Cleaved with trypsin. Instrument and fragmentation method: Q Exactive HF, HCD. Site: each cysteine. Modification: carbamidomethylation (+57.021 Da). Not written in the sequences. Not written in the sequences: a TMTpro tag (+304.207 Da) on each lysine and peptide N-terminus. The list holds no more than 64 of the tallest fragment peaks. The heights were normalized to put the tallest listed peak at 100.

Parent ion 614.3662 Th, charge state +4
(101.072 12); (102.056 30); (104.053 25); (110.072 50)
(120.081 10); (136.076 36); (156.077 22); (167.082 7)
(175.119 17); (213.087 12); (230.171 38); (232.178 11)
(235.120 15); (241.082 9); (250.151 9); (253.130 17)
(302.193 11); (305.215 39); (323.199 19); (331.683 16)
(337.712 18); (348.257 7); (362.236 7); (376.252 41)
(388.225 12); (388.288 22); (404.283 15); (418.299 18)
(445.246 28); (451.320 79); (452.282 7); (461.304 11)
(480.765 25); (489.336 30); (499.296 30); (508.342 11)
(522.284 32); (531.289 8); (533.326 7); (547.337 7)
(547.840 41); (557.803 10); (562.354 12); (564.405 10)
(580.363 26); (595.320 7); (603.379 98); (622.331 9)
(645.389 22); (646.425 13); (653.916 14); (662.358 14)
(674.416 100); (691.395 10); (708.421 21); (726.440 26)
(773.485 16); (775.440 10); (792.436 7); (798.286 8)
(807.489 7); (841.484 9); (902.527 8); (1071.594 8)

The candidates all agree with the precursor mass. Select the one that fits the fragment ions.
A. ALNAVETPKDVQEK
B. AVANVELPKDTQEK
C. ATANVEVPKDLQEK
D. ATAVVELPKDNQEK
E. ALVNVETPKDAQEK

A. Matched b and y ions stand at 13 for A, 4 for B, 4 for C, 4 for D and 5 for E.

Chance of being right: 99%
Peak labels:
| m/z | ion |
|---|---|
| 674.42 | b4 |
| 603.38 | b3 |
| 451.32 | y1 |
| 376.25 | b1 |
| 305.22 | cleaved tag |
| 102.06 | immonium E |
| 489.34 | b2 |
| 580.36 | y2 |
| 726.44 | y7^2+ |
| 645.39 | int PKD |
| 708.42 | y3 |
| 773.49 | b5 |
| 646.43 | a4 |
| 101.07 | immonium Q |
| 562.35 | y2-H2O |
| 691.40 | y3-NH3 |
| 841.48 | y9^2+ |
| 902.53 | b6 |
| 807.49 | y4 |
| 452.28 | y6^3+ |
| 348.26 | a1 |